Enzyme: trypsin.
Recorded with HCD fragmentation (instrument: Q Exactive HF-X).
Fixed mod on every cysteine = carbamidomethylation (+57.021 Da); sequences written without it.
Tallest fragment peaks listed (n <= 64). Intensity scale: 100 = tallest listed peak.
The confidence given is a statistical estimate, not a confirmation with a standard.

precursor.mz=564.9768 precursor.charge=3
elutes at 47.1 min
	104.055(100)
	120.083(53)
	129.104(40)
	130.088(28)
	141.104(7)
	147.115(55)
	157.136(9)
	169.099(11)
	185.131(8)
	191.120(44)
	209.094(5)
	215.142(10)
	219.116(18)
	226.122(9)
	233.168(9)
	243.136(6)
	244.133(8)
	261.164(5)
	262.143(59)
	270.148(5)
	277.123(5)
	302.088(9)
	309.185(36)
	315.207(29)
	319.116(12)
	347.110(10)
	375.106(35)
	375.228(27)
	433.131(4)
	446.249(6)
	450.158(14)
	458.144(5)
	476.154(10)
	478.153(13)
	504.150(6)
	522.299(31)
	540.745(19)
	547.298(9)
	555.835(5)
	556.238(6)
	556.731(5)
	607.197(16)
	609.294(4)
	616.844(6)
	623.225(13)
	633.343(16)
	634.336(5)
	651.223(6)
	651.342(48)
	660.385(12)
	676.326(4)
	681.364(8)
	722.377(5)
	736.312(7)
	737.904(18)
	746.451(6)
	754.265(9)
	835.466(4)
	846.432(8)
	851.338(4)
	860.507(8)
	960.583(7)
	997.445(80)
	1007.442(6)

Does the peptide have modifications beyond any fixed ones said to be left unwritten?
Modifications to report: none.

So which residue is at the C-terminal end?
K = lysine.

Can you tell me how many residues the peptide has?
It contains 15 residues.

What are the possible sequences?
AFLEDEKTVITMPAK
ID confidence: near certain, 99%

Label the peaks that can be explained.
{"104.055": "imm M", "147.115": "y1", "120.083": "imm F", "191.120": "a2", "129.104": "y1-H2O", "315.207": "y3", "130.088": "y1-NH3", "219.116": "b2", "737.904": "y13++", "660.385": "y6", "547.298": "y5", "681.364": "y12++", "860.507": "y8", "446.249": "y4", "616.844": "y11++"}